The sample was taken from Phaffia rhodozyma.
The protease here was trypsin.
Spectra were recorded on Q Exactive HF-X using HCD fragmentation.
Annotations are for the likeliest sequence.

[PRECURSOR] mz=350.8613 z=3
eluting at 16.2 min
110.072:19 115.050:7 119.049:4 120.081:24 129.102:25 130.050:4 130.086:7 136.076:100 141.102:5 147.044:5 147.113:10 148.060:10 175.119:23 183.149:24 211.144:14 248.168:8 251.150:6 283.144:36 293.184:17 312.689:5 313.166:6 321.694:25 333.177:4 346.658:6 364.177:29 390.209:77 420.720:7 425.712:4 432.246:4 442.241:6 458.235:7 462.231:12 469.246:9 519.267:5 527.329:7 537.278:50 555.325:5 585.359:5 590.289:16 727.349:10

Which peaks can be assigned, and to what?
175.119  y1
462.231  y4
590.289  y5
727.349  y6
364.177  y6^2
420.720  y7^2
469.246  y8^2
313.166  y8^3
211.144  b2
183.149  a2
110.072  immonium H

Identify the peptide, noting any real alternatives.
LPLHQSAER - firm